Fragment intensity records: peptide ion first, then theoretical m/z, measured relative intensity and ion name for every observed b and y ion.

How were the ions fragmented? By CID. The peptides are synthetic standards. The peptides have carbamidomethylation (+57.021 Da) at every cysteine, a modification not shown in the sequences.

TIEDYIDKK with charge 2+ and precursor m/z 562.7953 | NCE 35
215.139	15	b_2+
252.163	1	y_4++
275.208	27	y_2+
333.695	1	y_5++
344.182	3	b_3+
390.235	5	y_3+
391.208	5	y_6++
455.729	16	y_7++
459.209	7	b_4+
489.743	1	b_8++
503.319	6	y_4+
512.271	8	y_8++
622.272	6	b_5+
666.382	20	y_5+
735.356	5	b_6+
781.409	23	y_6+
850.383	27	b_7+
910.452	100	y_7+
978.478	2	b_8+
1023.536	1	y_8+

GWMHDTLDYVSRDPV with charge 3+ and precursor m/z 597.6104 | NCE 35
215.139	15	y_2+
244.108	2	b_2+
287.153	2	y_5++
314.121	2	b_5++
330.166	8	y_3+
336.687	10	y_6++
364.645	1	b_6++
375.149	1	b_3+
418.219	12	y_7++
421.187	6	b_7++
475.733	13	y_8++
478.700	18	b_8++
486.267	19	y_4+
512.207	8	b_4+
532.275	5	y_9++
560.232	72	b_9++
573.299	100	y_5+
582.798	16	y_10++
609.766	37	b_10++
627.234	2	b_5+
640.312	2	y_11++
653.282	12	b_11++
672.367	30	y_6+
728.282	4	b_6+
731.333	30	b_12++
788.846	89	b_13++
835.431	8	y_7+
837.372	30	b_14++
841.366	9	b_7+
867.401	4	y_14++
950.458	8	y_8+
956.393	13	b_8+
1063.542	1	y_9+
1119.456	10	b_9+

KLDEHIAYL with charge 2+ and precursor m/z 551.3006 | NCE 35
242.186	1	b_2+
295.165	26	y_2+
308.676	1	y_5++
312.161	1	b_5++
357.213	3	b_3+
366.202	4	y_3+
368.703	4	b_6++
404.222	23	b_7++
479.286	3	y_4+
485.753	100	b_8++
486.256	100	b_4+
487.253	2	y_8++
616.345	3	y_5+
623.315	8	b_5+
736.399	19	b_6+
745.388	2	y_6+
807.436	45	b_7+
860.415	2	y_7+
970.499	4	b_8+
973.499	5	y_8+

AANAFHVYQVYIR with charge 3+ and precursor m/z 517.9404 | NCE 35
175.119	1	y_1+
226.137	1	y_3++
257.124	2	b_3+
275.671	1	y_4++
288.203	2	y_2+
306.648	1	b_6++
328.162	3	b_4+
339.700	1	y_5++
356.182	1	b_7++
421.232	1	y_6++
437.714	2	b_8++
451.266	12	y_3+
470.766	7	y_7++
475.230	1	b_5+
501.743	8	b_9++
539.296	2	y_8++
550.335	10	y_4+
551.277	10	b_10++
612.830	12	y_9++
632.809	1	b_11++
648.348	8	y_10++
678.393	5	y_5+
689.351	1	b_12++
705.370	100	y_11++
711.357	2	b_7+
740.888	7	y_12++
841.457	1	y_6+
874.421	1	b_8+
940.525	1	y_7+
1002.479	2	b_9+
1077.584	1	y_8+
1101.548	1	b_10+
1264.611	1	b_11+

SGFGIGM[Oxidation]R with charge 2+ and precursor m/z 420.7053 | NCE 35
145.061	2	b_2+
175.119	3	y_1+
246.634	1	y_4++
275.144	1	y_5++
292.129	21	b_3+
322.154	4	y_2+
348.679	94	y_6++
349.151	94	b_4+
377.189	6	y_7++
379.176	100	y_3+
462.235	44	b_5+
492.260	19	y_4+
519.256	2	b_6+
549.281	73	y_5+
666.292	1	b_7+
696.350	6	y_6+
753.371	1	y_7+